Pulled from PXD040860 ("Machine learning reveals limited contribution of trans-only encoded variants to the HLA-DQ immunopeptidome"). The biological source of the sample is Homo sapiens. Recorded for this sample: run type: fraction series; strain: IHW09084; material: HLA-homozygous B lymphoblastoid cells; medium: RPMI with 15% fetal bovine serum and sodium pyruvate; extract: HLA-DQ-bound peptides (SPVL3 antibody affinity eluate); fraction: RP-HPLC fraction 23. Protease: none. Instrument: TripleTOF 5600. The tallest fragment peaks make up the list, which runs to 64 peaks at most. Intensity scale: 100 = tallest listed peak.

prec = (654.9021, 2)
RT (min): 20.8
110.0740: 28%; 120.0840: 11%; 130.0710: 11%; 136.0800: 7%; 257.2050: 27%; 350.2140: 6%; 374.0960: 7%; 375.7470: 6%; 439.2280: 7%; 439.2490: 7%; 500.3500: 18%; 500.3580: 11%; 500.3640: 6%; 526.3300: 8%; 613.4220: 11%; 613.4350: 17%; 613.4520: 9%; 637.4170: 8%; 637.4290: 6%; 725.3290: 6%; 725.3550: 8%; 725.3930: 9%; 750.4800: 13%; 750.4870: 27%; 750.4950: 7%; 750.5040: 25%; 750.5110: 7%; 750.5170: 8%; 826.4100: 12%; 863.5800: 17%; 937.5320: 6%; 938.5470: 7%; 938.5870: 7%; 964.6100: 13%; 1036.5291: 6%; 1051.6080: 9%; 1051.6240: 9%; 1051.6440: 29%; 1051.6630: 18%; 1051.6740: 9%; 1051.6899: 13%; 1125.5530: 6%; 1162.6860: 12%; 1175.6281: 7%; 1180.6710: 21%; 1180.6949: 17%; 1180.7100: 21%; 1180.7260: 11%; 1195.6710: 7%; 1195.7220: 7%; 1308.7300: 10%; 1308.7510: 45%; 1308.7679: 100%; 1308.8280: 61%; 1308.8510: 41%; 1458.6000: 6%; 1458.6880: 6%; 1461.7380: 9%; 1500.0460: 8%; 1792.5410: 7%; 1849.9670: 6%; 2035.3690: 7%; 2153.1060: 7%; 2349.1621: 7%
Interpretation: KESTLHLVLRL - 99%
Modifications: none | Calculated mass: 1307.7925 Da | Explained intensity: 16% | Bond coverage: 6 of 10 | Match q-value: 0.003 | Measured neutral mass: 1307.790 Da
Peaks accounted for:
500.3580: y4
613.4350: y5
750.4950: y6
375.7470: y6++
863.5800: y7
1051.6630: y9
526.3300: y9++
1180.7100: y10
1162.6860: y10-H2O
110.0740: Imm-H